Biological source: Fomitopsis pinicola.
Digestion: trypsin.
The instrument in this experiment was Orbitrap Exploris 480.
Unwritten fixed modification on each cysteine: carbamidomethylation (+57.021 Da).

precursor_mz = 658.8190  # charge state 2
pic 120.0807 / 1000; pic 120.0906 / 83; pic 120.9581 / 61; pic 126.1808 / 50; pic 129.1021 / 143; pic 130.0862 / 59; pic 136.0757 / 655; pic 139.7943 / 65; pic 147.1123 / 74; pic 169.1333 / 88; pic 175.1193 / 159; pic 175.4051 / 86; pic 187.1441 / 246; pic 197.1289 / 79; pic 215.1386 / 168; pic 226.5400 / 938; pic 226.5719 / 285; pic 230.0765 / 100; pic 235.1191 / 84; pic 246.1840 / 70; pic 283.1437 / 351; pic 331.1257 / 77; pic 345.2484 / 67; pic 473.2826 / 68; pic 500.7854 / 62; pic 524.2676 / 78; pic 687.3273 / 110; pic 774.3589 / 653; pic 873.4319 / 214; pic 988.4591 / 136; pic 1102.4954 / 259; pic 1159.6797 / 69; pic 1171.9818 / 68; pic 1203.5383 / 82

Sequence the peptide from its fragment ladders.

The precursor, m/z 658.8190 with charge state 2+, has neutral mass 1315.623 Da.

Take water plus a proton (19.018) as the start and read the y series from the C-terminus:
y1 175.1193: +156.1015 = R
y(n) 524.2676: +349.1483 = tentatively W + Y, order unknown
y(n) 687.3273: +163.0597 = Y
y(n) 774.3589: +87.0316 = S
y(n) 873.4319: +99.0730 = V
y(n) 988.4591: +115.0272 = D
y(n) 1102.4954: +114.0363 = N
y(n) 1203.5383: +101.0429 = T
Step from the last y ion to MH+: 113.09 = L/I

Combined: LTNDVSY[349.1483 Da]R. These steps give only the mass of each gap. L = Leu or Ile.

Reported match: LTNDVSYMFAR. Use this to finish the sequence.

Gap 349.1483 -> MFA (349.146)
Calculated mass 1315.623 Da; observed 1315.623 Da.

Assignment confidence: 0.99
Fragment matches: 120.0807 [F immonium], 136.0757 [Y immonium], 774.3589 [y6], 1102.4954 [y9], 187.1441 [a2], 873.4319 [y7], 215.1386 [b2], 175.1193 [y1], 988.4591 [y8], 687.3273 [y5], 230.0765 [ND internal], 1203.5383 [y10], 197.1289 [b2-H2O], 524.2676 [y4], 331.1257 [TND internal]